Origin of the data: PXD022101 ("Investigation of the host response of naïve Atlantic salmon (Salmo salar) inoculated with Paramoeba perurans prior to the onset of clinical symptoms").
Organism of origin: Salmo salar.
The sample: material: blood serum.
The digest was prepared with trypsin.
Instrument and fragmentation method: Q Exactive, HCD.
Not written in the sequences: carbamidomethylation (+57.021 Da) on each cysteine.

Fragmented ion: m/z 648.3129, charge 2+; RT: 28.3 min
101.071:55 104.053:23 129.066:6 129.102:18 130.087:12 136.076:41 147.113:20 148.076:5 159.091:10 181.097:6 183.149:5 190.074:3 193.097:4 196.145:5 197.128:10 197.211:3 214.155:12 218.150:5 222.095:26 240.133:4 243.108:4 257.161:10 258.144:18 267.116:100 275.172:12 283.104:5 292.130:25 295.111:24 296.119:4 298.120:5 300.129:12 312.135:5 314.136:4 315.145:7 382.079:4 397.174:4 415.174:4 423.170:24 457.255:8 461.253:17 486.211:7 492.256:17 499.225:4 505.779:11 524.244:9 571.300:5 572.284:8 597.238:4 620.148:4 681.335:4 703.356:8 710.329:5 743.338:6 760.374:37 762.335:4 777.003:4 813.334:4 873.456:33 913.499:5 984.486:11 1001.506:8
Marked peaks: y1 +K 147.113 | y2 +Q 275.172 | y3 +W 461.253 | y5 +NQ 703.356 | y6 +G 760.374 | y7 +I 873.456 | y8 +Q 1001.506 | b2 +MY 295.111 | b3 +Q 423.170 | y1-H2O 129.102 | y1-NH3 130.087 | y2-H2O 257.161 | y2-NH3 258.144 | y4-H2O 571.300 | y4-NH3 572.284 | y8-NH3 984.486 | a2 267.116 | internal-NQ 243.108 | internal-YQ 292.130 | internal-GNQ 300.129 | internal-QW 315.145 | internal-GNQW 486.211 | imm. Q 101.071 | imm. M 104.053 | imm. Y 136.076 | imm. W 159.091
Top hit: MYQIGNQWQK
Confidence: confident
Precursor mass error: -1.2 ppm
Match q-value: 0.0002
Neutral mass: 1294.611 Da